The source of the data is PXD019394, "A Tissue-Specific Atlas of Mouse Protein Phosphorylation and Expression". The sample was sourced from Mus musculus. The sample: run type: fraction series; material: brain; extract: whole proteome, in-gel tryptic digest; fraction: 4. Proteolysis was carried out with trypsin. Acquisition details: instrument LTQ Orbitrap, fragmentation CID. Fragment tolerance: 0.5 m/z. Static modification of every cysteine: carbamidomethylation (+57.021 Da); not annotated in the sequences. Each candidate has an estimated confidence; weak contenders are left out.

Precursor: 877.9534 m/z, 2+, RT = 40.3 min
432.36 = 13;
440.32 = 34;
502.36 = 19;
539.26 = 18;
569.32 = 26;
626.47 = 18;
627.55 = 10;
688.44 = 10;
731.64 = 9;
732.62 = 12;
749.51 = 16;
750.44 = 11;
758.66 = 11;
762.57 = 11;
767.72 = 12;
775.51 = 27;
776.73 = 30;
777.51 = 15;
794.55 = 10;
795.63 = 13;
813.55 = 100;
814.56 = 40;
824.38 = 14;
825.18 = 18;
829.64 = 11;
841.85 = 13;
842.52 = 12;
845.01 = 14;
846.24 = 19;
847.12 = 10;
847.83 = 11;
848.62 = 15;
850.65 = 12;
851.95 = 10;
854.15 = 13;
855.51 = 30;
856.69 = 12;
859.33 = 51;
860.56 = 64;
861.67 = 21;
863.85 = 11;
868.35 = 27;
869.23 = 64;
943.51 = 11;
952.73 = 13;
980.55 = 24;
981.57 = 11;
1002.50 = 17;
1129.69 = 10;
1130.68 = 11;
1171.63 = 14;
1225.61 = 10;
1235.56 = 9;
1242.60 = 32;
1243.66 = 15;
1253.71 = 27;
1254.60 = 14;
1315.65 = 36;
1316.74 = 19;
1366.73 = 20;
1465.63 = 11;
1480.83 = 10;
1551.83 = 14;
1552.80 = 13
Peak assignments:
* 440.32 = b4
* 502.36 = y5
* 539.26 = b5
* 626.47 = b6
* 688.44 = y7
* 775.51 = y8
* 794.55 = b8
* 869.23 = prec-H2O^2+
* 943.51 = y10-H2O
* 980.55 = b10
* 981.57 = b10 isotope
* 1129.69 = y12
* 1235.56 = b13-H2O
* 1253.71 = b13
* 1254.60 = b13 isotope
* 1315.65 = y14
* 1316.74 = y14 isotope
* 1366.73 = b14
* 1480.83 = b15
* 1551.83 = b16
* 1552.80 = b16 isotope
Rank 1: RPADVSPASVSGELNAGK - 0.99
Theoretical neutral mass: 1753.8959 Da
Matched intensity: 33%
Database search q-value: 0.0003
Protein: Ubiquitin carboxyl-terminal hydrolase 8 (Usp8, Q80U87)
Taxon: Mus musculus
Measured neutral mass: 1753.892 Da